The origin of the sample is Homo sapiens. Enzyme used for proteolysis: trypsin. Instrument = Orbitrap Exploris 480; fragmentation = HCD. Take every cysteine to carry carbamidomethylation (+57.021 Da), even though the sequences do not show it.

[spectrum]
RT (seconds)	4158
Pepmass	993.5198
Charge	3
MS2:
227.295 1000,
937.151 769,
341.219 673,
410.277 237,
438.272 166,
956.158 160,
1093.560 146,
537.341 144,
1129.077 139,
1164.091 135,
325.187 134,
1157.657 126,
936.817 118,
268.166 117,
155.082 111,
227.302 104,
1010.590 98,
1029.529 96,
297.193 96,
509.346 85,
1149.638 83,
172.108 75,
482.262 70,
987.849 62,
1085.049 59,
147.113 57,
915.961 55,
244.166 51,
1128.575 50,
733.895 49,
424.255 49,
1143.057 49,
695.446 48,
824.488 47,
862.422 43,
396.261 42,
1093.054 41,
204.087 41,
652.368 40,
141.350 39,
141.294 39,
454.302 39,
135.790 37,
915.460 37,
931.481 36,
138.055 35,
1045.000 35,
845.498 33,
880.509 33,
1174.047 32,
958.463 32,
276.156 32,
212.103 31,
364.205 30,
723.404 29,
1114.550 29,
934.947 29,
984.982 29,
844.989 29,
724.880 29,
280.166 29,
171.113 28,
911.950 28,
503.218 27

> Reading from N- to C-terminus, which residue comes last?
That is lysine (K).

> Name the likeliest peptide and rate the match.
1) LGPGLVDAAQARPSDNCVFSVELQLPPK (almost certain, 99%)

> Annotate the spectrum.
147.113	y1
171.113	b2
212.103	internal GPG
244.166	y2
268.166	b3
297.193	a4
325.187	b4
341.219	y3
410.277	a5
438.272	b5
454.302	y4
482.262	internal PGLVD
509.346	a6
537.341	b6
652.368	b7
695.446	y6
723.404	b8
724.880	b15^2
824.488	y7
915.460	y16^2
915.961	y16^2 iso1
936.817	y26^3
984.982	b19^2
987.849	precursor-NH3^3
1010.590	y9
1093.054	y19^2
1128.575	y20^2
1149.638	b12
1157.657	y10
1164.091	y21^2